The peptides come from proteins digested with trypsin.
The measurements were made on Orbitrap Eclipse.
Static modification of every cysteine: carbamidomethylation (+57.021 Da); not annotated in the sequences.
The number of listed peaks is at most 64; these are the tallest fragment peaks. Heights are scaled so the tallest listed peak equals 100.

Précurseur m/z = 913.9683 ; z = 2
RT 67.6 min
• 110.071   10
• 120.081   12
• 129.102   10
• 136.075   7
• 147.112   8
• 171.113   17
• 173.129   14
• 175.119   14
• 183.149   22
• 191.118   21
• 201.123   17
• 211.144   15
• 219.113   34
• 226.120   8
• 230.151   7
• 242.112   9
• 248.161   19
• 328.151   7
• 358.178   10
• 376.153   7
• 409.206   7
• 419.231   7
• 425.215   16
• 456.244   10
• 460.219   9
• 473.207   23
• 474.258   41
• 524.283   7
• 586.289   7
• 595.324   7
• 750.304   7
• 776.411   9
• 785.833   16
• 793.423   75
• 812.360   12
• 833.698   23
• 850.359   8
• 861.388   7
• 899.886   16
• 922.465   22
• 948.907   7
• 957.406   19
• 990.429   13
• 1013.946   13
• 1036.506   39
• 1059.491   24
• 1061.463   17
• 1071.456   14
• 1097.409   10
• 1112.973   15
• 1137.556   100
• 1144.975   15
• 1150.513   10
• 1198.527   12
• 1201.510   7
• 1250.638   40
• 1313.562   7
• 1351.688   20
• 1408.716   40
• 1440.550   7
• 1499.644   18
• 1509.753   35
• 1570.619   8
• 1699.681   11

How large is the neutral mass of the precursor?
(m/z − 1.00728) × 2 = 1825.922 Da.

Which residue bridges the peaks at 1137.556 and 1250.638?
The spacing of 113.082 matches leucine or isoleucine (L/I), whose residue mass is 113.084.

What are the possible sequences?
{"AFVTGTITNEPTAVSYR": "99%"}

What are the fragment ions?
- immonium F, 120.08
- immonium Y, 136.08
- int(VT-CO), 173.13
- y1, 175.12
- a2, 191.12
- int(VT), 201.12
- b2, 219.11
- int(EPT), 328.15
- b4, 419.23
- y3, 425.22
- int(PTAVS), 456.24
- y4, 524.28
- y5, 595.32
- y7, 793.42
- y8, 922.47
- y9, 1036.51
- y10, 1137.56
- y11, 1250.64
- y12, 1351.69
- y13, 1408.72
- y14, 1509.75
Looks chimeric with: IGAPLM[Oxidation]DIDVEAGEDHAEEEEPETK/3 at m/z 914.08, with y1 147.11, b2 171.11, y2 248.16, y4 474.26, y7 861.39, y8 990.43, y9 1061.46, y10 1198.53